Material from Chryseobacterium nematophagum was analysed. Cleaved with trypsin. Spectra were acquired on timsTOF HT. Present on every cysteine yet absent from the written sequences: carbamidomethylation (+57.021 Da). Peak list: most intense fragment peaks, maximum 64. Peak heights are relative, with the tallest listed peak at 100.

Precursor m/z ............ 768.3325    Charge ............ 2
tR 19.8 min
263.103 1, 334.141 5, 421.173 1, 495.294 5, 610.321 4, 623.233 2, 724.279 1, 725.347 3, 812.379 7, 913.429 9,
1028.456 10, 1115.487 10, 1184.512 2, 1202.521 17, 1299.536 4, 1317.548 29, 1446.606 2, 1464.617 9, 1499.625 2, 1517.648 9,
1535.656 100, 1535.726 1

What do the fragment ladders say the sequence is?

Precursor (2+) at m/z 768.3325: neutral mass 1534.650 Da.

y series (read from the C-terminus; start 19.018, water plus a proton):
y? 495.294: +476.276 = a gap of unknown composition
y? 610.321: +115.027 = D
y? 725.347: +115.026 = D
y? 812.379: +87.032 = S
y? 913.429: +101.050 = T
y? 1028.456: +115.027 = D
y? 1115.487: +87.031 = S
y? 1202.521: +87.034 = S
y? 1317.548: +115.027 = D
y? 1464.617: +147.069 = F
Mass difference, last y ion to MH+: 71.04 = A

b series read N-terminus first; origin at a proton (1.007):
b? 334.141: +333.134 = a gap that could be F + W, or M(+15.99) + W
b? 421.173: +87.032 = S
b? 623.233: +202.060 = a gap that could be A + M, or D + S
b? 724.279: +101.046 = T

From these steps alone: AFDSSDTSDD<gap 476.276>.

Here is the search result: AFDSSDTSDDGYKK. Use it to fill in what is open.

Gap 476.276 -> GYKK (476.275)
Whole peptide: calculated 1534.642 Da, measured 1534.650.

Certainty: secure
Labelled peaks: 263.103 [int. FD], 334.141 [b_3], 421.173 [b_4], 495.294 [y_4], 610.321 [y_5], 623.233 [b_6], 724.279 [b_7], 725.347 [y_6], 812.379 [y_7], 913.429 [y_8], 1028.456 [y_9], 1115.487 [y_10], 1184.512 [y_11-18], 1202.521 [y_11], 1299.536 [y_12-18], 1317.548 [y_12], 1446.606 [y_13-18], 1464.617 [y_13], 1535.656 [precursor]